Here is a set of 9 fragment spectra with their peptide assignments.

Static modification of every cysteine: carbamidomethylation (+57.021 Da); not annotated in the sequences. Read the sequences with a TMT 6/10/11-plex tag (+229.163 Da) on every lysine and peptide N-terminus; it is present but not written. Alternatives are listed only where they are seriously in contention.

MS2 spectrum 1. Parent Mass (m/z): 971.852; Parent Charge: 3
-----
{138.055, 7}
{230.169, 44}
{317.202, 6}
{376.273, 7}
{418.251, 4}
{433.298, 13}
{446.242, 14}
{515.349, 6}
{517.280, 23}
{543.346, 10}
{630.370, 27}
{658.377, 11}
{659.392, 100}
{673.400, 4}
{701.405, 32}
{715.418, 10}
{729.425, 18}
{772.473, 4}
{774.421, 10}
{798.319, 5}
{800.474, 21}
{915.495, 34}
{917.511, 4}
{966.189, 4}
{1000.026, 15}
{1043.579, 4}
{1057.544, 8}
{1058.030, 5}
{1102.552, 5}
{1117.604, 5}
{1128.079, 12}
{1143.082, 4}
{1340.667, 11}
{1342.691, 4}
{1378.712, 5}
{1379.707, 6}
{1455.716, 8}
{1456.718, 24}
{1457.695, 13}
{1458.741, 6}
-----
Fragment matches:
- 659.392: y4
- 230.169: whole tag
- 915.495: b7
- 701.405: b5
- 630.370: b4
- 1456.718: y12
- 517.280: b3
- 800.474: b6
- 729.425: b11^2
- 1000.026: y16^2
- 446.242: b2
- 433.298: y2
- 1128.079: b19^2
- 774.421: y5
- 543.346: GAGK internal
- 1057.544: y17^2
- 376.273: y1
- 317.202: b1
- 1102.552: y8
- 418.251: a2
- 772.473: a6
- 966.189: prec-17^3
Best match: SEALAVDGAGKPGAEEAQDPEGK (prob. 0.99)

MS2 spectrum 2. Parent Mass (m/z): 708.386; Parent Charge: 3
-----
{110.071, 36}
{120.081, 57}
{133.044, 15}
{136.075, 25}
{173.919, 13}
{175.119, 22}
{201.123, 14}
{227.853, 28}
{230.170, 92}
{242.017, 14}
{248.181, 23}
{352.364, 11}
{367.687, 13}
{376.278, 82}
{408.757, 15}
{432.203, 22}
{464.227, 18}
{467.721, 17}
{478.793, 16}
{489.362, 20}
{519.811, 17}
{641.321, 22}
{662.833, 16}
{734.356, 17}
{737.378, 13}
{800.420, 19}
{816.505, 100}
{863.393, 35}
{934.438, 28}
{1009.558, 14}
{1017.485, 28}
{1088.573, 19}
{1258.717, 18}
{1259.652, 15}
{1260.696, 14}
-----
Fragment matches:
- 816.505: y5
- 230.170: whole tag
- 376.278: y1
- 863.393: b5
- 934.438: b6
- 1017.485: b7-64
- 489.362: y2
- 734.356: b4
- 408.757: y5^2
Best match: M[Oxidation]EEVEAM[Oxidation]LLPETLK (prob. 0.90)

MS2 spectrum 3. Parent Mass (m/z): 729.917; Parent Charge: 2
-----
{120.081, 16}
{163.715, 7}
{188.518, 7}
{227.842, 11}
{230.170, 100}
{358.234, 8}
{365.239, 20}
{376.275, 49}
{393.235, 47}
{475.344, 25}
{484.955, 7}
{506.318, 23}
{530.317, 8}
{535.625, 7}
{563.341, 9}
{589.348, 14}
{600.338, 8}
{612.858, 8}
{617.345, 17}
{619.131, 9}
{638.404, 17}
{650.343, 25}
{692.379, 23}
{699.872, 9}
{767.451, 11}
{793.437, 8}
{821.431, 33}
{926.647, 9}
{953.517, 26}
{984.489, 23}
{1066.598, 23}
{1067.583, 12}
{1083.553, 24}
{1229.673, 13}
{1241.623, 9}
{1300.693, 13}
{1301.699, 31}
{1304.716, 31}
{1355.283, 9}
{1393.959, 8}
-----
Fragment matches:
- 230.170: whole tag
- 376.275: y1
- 393.235: b1
- 821.431: b5
- 953.517: y6
- 475.344: y2
- 1083.553: b7
- 984.489: b6
- 506.318: b2
- 692.379: b4
- 1066.598: y7
- 365.239: a1
- 638.404: y3
- 767.451: y4
- 563.341: b3
Best match: YLGEEYVK (prob. 0.99)

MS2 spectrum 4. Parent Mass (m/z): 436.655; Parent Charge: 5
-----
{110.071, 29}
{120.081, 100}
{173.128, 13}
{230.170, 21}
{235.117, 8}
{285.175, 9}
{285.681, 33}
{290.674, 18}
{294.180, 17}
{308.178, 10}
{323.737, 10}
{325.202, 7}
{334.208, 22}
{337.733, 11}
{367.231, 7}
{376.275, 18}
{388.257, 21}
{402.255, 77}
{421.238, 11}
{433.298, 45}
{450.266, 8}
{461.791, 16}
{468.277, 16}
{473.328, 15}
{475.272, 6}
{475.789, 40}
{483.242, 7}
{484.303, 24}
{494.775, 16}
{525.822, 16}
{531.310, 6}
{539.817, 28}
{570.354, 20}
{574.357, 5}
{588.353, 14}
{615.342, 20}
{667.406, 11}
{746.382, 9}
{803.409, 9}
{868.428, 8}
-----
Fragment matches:
- 120.081: imm. F
- 402.255: b3^2
- 433.298: y2
- 475.789: b4^2
- 285.681: y3^2
- 110.071: imm. H
- 539.817: b5^2
- 334.208: y4^2
- 230.170: whole tag
- 570.354: y3
- 615.342: y9^2
- 376.275: y1
- 494.775: y7^2
- 421.238: y6^2
- 667.406: y4
- 337.733: b2^2
- 235.117: PH internal
- 531.310: b5-17^2
Best match: SKEFQLFSSPHGK (prob. 0.99)

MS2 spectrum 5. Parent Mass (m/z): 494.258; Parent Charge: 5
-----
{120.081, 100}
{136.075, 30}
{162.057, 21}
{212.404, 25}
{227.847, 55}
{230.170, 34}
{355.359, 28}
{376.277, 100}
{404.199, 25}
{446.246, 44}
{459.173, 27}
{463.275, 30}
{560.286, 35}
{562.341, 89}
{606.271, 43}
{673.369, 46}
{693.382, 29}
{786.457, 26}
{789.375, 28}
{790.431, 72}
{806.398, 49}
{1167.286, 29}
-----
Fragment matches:
- 120.081: imm. F
- 376.277: y1
- 562.341: y3
- 790.431: y5
- 806.398: b5
- 446.246: b2
- 606.271: b3
- 230.170: whole tag
- 693.382: y4
Best match: TDCLSLPSFENAIPMGEK (prob. 0.90)

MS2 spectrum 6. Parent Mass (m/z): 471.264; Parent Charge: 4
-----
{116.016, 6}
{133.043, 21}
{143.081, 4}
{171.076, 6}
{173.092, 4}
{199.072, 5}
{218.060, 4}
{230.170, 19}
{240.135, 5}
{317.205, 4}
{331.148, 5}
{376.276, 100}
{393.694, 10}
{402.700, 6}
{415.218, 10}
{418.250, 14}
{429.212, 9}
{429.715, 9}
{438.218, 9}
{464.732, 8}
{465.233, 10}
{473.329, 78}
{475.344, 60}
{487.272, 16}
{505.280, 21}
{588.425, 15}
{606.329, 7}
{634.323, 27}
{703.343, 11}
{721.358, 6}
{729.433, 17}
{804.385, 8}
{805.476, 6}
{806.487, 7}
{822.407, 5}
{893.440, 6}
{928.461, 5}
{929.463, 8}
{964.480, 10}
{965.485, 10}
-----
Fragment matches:
- 376.276: y1
- 475.344: y2
- 634.323: b4
- 133.043: imm. C(cam)
- 505.280: b3
- 230.170: whole tag
- 487.272: b3-18
- 588.425: y3
- 418.250: b2
- 703.343: b5-18
- 965.485: b8 iso1
- 964.480: b8
- 804.385: b6-18
- 606.329: a4
- 721.358: b5
- 893.440: b7
- 805.476: y5
- 822.407: b6
- 143.081: AA internal
- 218.060: GC internal
- 317.205: b1
- 173.092: TA internal
Best match: STSESTAALGCLVK (prob. 0.99)

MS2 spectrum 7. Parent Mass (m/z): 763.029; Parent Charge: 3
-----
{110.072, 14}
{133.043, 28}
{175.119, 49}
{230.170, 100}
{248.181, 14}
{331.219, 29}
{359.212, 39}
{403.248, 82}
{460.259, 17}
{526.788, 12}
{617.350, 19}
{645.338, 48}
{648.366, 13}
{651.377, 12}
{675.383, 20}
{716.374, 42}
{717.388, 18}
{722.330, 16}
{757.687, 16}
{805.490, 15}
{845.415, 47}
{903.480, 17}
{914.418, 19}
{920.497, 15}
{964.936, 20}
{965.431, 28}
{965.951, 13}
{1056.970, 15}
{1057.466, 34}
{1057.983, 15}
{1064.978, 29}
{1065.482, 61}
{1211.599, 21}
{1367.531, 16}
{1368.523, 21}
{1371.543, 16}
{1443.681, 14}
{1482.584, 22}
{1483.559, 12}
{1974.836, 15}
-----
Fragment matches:
- 230.170: whole tag
- 403.248: y4^2
- 175.119: y1
- 645.338: b4
- 845.415: b6
- 716.374: b5
- 359.212: b1
- 1057.466: b14^2 iso1
- 331.219: a1
- 133.043: imm. C(cam)
- 965.431: y14^2 iso1
- 1482.584: b11
- 1211.599: y7
- 964.936: y14^2
- 675.383: y3-17
- 914.418: y13^2
- 903.480: y5-17
- 460.259: b2
- 805.490: y4
- 1056.970: b14^2
Best match: ETGQAECACMDLCKR (prob. 0.99)

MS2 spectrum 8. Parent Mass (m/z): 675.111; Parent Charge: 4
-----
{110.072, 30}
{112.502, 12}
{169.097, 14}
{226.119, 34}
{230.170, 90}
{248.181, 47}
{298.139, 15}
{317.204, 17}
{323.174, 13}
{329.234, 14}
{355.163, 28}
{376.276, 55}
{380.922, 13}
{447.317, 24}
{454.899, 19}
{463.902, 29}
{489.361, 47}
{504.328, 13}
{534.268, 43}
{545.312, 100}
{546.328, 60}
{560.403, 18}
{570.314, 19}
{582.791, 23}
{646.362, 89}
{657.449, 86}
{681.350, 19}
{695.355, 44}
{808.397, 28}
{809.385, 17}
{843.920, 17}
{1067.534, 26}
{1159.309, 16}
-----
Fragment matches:
- 230.170: whole tag
- 646.362: y10-17^2
- 657.449: y4
- 376.276: y1
- 489.361: y2
- 695.355: b10^2
- 534.268: b7^2
- 226.119: PQ internal
- 110.072: imm. H
- 463.902: b10^3
- 808.397: b12^2
- 355.163: QPE internal
- 1067.534: b7
- 582.791: b8^2
- 560.403: y3
- 843.920: b13^2
- 298.139: PEA internal
- 169.097: AP internal
- 329.234: y4^2
- 323.174: PPQ internal
Best match: TCRPEGHPPQPEAPQEPALK (prob. 0.90)

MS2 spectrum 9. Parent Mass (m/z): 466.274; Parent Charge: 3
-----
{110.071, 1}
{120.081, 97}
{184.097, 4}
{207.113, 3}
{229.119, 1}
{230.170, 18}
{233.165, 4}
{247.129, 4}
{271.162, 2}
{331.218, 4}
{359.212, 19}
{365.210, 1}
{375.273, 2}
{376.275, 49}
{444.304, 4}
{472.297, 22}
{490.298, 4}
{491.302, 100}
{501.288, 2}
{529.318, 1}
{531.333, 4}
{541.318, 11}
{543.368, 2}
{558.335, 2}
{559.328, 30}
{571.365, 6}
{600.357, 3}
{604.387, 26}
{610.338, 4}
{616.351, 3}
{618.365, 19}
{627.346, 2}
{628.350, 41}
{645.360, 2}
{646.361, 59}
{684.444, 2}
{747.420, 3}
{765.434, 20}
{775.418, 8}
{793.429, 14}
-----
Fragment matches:
- 491.302: y2
- 120.081: imm. F
- 646.361: b4
- 376.275: y1
- 628.350: b4-18
- 559.328: b3
- 604.387: y3
- 472.297: b2
- 765.434: a5
- 359.212: b1
- 618.365: a4
- 230.170: whole tag
- 793.429: b5
- 541.318: b3-18
- 775.418: b5-18
- 531.333: a3
- 331.218: a1
- 444.304: a2
- 229.119: ID internal
Best match: ELSSFIDK (prob. 0.99)

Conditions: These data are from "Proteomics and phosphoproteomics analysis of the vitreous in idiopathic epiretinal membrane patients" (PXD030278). Sample source (organism): Homo sapiens. The sample: material: vitreous humor. The digest was prepared with trypsin. Acquisition: HCD on Orbitrap Exploris 480.